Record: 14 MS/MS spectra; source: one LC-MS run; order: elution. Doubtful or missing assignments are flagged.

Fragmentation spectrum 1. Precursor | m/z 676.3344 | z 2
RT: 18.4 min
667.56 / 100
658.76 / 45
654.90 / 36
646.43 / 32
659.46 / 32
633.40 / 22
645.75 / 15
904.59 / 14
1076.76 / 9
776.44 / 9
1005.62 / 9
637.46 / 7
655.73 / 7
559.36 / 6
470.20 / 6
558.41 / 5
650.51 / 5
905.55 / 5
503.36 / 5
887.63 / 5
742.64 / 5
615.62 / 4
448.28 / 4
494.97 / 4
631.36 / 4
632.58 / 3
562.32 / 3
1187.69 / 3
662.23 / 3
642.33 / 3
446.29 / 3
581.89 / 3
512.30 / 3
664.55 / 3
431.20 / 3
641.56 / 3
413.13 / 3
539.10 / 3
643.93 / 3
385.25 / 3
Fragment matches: y3 at 446.29 | y6 at 776.44 | y8 at 904.59 | y9 at 1005.62 | y9++ at 503.36 | y10 at 1076.76 | b4 at 448.28 | b4-NH3 at 431.20 | b6-NH3 at 559.36 | b11-H2O at 1187.69 | p-H2O++ at 667.56 | y8 isotope at 905.55
Likeliest peptide: QFATGANSEQK[+43.0058]K
ID confidence: low
Other candidates: QFATGANSEQKK[+43.0058] (very low)
From protein: 5-methyltetrahydropteroyltriglutamate--homocysteine methyltransferase (metE, P80877); Protein positions: 387-398; Organism: Bacillus subtilis

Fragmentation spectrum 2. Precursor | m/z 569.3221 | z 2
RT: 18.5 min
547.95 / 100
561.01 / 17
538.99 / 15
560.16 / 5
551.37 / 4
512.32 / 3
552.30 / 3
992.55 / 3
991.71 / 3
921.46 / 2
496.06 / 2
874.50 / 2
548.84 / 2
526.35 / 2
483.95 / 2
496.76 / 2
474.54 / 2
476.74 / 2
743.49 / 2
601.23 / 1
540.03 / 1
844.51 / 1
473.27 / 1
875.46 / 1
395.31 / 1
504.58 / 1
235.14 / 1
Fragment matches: y3 at 395.31 | b5 at 473.27 | b7 at 743.49 | b8 at 844.51 | b9 at 991.71
Likeliest peptide: RSAGTK[+43.0058]VTFK
ID confidence: very low
Other candidates: [+43.0058]-RSAGTKVTFK (very low)

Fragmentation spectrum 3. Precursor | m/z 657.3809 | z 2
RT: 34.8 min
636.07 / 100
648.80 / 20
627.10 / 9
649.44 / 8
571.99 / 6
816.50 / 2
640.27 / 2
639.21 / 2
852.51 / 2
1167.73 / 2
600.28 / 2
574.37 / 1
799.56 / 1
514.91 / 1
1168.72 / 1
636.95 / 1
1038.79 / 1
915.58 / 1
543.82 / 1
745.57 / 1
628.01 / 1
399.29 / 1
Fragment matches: y5 at 574.37 | y7 at 816.50 | b4 at 399.29 | b11 at 1167.73 | b11 isotope at 1168.72
Likeliest peptide: VGELVAK[+43.0058]RAAEK
ID confidence: low

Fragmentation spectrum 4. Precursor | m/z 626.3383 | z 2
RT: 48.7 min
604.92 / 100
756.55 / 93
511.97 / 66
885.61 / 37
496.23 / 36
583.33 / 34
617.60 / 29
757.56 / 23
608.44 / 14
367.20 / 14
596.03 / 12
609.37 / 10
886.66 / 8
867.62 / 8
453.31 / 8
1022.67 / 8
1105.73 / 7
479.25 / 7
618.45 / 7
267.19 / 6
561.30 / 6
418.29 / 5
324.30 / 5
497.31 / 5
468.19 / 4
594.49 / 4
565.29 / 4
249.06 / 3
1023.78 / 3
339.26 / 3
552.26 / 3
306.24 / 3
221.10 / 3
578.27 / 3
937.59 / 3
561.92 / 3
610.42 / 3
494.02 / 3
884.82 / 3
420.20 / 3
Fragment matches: y4 at 418.29 | y7 at 756.55 | y8 at 885.61 | y9 at 1022.67 | y9++ at 511.97 | y10++ at 561.30 | b3 at 367.20 | b4 at 496.23 | b10 at 1105.73 | y8-H2O at 867.62 | b4-NH3 at 479.25 | a3 at 339.26 | a5 at 565.29 | p-H2O++ at 617.60 | b4 isotope at 497.31 | y7 isotope at 757.56 | y8 isotope at 886.66 | y9 isotope at 1023.78
Likeliest peptide: [+43.0058]-SVHEPLQTGIK
ID confidence: high
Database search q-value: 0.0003; From protein: ATP synthase subunit alpha (atpA, P37808); Protein positions: 141-151; Organism: Bacillus subtilis; Order not shown by the fragments: P5-Q7, T8-I10

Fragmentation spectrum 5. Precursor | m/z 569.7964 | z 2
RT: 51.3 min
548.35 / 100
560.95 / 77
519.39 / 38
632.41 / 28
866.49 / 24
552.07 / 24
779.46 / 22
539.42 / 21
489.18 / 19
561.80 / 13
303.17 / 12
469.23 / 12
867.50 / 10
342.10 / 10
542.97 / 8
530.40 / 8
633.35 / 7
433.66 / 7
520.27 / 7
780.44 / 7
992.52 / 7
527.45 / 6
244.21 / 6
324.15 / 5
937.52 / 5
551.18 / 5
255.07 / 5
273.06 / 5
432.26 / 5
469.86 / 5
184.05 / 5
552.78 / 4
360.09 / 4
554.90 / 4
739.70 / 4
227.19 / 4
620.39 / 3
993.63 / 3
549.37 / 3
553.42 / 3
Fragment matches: y2 at 303.17 | y3 at 432.26 | y4 at 519.39 | y5 at 632.41 | y6 at 779.46 | y7 at 866.49 | y7++ at 433.66 | y8 at 937.52 | y8++ at 469.23 | b3 at 273.06 | b4 at 360.09 | b6 at 620.39 | b9 at 992.52 | b2-H2O at 184.05 | b3-H2O at 255.07 | b4-H2O at 342.10 | b5-H2O at 489.18 | p-H2O++ at 560.95 | y4 isotope at 520.27 | y5 isotope at 633.35 | y6 isotope at 780.44 | y7 isotope at 867.50 | b9 isotope at 993.63
Likeliest peptide: [+43.0058]-GTASFLSERK
ID confidence: high
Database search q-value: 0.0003; From protein: Dihydrolipoyl dehydrogenase (acoL, O34324); Protein positions: 110-119; Organism: Bacillus subtilis; Order not shown by the fragments: G1-T2

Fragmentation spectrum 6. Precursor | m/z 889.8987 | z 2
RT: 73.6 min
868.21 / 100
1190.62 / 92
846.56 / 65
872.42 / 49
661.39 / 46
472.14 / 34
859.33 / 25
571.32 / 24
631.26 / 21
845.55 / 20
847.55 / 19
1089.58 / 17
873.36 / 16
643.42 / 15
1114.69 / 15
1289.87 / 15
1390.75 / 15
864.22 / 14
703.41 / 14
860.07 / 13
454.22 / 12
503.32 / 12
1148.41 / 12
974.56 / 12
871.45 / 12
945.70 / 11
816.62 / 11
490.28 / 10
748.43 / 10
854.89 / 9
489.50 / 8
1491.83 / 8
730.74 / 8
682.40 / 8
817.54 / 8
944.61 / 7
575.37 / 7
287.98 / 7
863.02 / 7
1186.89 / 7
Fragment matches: y4 at 503.32 | y5 at 631.26 | y7 at 845.55 | y8 at 974.56 | y9 at 1089.58 | y10 at 1190.62 | y11 at 1289.87 | y12 at 1390.75 | y13 at 1491.83 | b2 at 287.98 | b4 at 490.28 | b10 at 1148.41 | b4-H2O at 472.14 | b5-H2O at 571.32
Likeliest peptide: [+57.0215]-DDTTVTDEDVQNELK
ID confidence: moderate

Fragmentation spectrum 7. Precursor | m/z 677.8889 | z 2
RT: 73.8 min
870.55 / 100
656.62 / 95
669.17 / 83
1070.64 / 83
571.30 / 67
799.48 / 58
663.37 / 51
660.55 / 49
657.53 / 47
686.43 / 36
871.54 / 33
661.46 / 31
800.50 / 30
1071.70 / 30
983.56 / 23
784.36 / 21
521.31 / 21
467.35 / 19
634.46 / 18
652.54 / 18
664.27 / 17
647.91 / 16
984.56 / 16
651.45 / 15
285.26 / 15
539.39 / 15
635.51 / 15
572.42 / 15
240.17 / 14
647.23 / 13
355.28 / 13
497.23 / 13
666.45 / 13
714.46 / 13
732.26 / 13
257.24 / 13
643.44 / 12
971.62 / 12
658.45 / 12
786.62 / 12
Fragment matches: y7 at 571.30 | y8 at 686.43 | y9 at 799.48 | y10 at 870.55 | y11 at 983.56 | y12 at 1070.64 | b2 at 285.26 | b7 at 784.36 | b3-NH3 at 355.28 | b4-H2O at 467.35 | b5-NH3 at 539.39 | b6-H2O at 651.45 | b6-NH3 at 652.54 | a2 or y3-H2O at 257.24 | p-H2O++ at 669.17 | y7 isotope at 572.42 | y9 isotope at 800.50 | y10 isotope at 871.54 | y11 isotope at 984.56 | y12 isotope at 1071.70
Likeliest peptide: K[+43.0058]LSIAIDGPAAAGK
ID confidence: very low
Other candidates: [+43.0058]-KLSIAIDGPAAAGK (very low)

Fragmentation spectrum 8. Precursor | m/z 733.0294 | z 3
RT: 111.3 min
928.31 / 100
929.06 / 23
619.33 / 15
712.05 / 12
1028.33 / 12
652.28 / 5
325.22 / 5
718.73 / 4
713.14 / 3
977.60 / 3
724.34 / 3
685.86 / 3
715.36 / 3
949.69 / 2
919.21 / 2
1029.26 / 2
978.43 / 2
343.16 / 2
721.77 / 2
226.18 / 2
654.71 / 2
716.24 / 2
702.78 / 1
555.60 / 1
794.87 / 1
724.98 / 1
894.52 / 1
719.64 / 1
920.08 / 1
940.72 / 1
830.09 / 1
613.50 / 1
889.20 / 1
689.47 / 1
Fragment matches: y17++ at 928.31 | y17+++ at 619.33 | y18++ at 977.60 | y18+++ at 652.28 | y19++ at 1028.33 | b3 at 343.16 | y6-NH3 at 724.34 | b3-H2O at 325.22
Likeliest peptide: [+43.0058]-VTVPVAIHLDHGSSFESC[+57.0215]AK
ID confidence: very low

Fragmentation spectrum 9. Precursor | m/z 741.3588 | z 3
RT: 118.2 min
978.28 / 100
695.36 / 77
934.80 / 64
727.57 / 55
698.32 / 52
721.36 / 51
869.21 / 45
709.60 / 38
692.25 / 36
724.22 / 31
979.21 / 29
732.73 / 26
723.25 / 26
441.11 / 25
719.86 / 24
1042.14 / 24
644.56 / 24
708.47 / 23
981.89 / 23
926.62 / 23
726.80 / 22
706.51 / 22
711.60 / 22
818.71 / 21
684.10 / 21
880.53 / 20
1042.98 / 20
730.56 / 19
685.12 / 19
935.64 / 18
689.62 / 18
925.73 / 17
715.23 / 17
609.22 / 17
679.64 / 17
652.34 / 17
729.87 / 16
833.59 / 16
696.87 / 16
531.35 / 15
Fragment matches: y13++ at 696.87 | y15++ at 818.71 | y16++ at 869.21 | y17++ at 934.80 | y18++ at 978.28 | y19+++ at 698.32 | b18++ at 981.89 | b17++ or y17-H2O++ at 925.73
Likeliest peptide: [+43.0058]-SHSMTGWRIGYAAGSEDIIK
ID confidence: very low

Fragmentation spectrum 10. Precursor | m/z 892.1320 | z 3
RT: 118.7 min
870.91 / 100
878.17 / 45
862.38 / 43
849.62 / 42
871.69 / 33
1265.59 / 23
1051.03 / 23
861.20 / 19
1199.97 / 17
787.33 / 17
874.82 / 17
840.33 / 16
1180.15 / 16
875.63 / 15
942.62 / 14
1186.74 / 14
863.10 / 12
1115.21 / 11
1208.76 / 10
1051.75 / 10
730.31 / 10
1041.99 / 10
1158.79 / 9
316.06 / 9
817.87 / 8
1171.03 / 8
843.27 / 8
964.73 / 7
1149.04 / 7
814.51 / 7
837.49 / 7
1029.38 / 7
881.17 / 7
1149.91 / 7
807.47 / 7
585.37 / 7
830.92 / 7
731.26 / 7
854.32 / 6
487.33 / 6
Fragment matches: y8 at 861.20 | y15++ at 881.17 | y21++ at 1208.76 | b13++ at 787.33 | b16++ at 964.73 | b18++ at 1051.03 | b19++ at 1115.21 | y7-NH3 at 730.31 | b18-NH3++ or b18-H2O++ at 1041.99 | b20-NH3++ or b20-H2O++ at 1171.03
Likeliest peptide: [+43.0058]-QSSVRVLTPYRLEQLNGDEEGIK
ID confidence: very low

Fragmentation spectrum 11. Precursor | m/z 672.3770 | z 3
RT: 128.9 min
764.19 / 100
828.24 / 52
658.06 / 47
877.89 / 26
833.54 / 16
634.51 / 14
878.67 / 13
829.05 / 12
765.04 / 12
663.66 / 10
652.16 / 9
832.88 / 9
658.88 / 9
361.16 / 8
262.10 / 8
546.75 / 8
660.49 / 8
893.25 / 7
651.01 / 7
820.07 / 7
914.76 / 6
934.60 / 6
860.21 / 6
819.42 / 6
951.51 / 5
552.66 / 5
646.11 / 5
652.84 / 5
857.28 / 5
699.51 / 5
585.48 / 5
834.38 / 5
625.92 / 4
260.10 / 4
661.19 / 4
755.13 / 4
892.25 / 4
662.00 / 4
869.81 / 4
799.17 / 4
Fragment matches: y6 at 699.51 | y14++ at 828.24 | y15++ at 877.89 | y16+++ at 634.51 | b2 at 262.10 | b3 at 361.16 | y13++ or b13++ at 764.19
Likeliest peptide: [+43.0058]-AFVQPFELNRAPLVRSK
ID confidence: very low

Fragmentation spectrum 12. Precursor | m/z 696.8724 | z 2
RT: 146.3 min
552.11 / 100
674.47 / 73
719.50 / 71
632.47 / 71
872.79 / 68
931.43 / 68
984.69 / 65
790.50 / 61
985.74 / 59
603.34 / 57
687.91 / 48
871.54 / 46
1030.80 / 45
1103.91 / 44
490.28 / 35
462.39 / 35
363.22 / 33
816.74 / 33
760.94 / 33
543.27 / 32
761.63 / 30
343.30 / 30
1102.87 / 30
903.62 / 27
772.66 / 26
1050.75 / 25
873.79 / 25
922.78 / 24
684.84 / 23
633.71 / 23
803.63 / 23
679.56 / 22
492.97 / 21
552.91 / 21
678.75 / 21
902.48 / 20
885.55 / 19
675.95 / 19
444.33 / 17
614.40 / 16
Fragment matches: y3 at 363.22 | y4 at 462.39 | y6 at 632.47 | y7 at 719.50 | y8 at 790.50 | y9 at 903.62 | y10 at 1050.75 | b3 at 343.30 | b4 at 490.28 | b5 at 603.34 | b6 at 674.47 | b7 at 761.63 | b10 at 1030.80 | y4-H2O at 444.33 | y6-H2O at 614.40 | y9-H2O at 885.55 | p-H2O++ at 687.91
Likeliest peptide: [+43.0058]-GIEFLASGIVDTK
ID confidence: high
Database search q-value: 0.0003; From protein: Sorbitol dehydrogenase (gutB, Q06004); Protein positions: 306-318; Organism: Bacillus subtilis; Order not shown by the fragments: G1-E3, G8-I9, D11-K13

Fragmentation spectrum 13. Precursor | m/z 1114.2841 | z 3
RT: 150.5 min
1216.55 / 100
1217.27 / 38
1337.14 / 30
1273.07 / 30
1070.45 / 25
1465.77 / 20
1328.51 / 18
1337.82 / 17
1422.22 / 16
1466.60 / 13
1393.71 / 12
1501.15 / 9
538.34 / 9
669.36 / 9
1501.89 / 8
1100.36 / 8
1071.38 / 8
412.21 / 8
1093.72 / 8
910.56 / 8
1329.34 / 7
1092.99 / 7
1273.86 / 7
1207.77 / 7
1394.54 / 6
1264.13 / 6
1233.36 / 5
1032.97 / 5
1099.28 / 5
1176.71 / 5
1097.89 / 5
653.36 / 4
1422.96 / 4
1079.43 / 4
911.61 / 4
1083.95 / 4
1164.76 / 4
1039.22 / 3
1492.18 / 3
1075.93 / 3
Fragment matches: y23++ at 1216.55 | y24++ at 1273.07 | y25++ at 1337.14 | y26++ at 1393.71 | y27++ at 1422.22 | y28++ at 1465.77 | y29++ at 1501.15 | b4 at 412.21 | b7 at 669.36 | b9 at 910.56 | y25-NH3++ at 1328.51 | b6-H2O at 538.34 | b21++ or y31-H2O+++ at 1070.45 | b9 isotope at 911.61
Likeliest peptide: [+43.0058]-ALIASGIQIPNYGSVLLTVADKDKEEGLAIAK
ID confidence: very low

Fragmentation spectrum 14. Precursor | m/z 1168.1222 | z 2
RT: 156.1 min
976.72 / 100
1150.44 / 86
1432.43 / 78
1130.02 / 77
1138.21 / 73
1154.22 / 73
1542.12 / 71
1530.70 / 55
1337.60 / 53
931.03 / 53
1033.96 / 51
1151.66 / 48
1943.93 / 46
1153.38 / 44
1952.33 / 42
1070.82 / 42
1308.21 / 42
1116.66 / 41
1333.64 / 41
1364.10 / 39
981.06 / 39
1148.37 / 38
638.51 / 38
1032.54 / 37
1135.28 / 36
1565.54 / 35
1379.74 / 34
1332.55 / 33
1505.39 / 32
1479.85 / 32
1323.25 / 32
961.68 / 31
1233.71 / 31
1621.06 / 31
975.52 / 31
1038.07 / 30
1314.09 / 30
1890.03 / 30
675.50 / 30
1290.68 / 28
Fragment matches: -
Likeliest peptide: unassigned

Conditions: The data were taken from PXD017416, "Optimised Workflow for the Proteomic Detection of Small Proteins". Species: Bacillus subtilis subsp. subtilis str. 168. Recorded for this sample: strain: 168 trp+; material: cells; extract: Lys-C digest; method: LTQ Orbitrap Elite, CID. Peptide fragmentation: CID. Expect fragment mass errors of up to 0.5 m/z.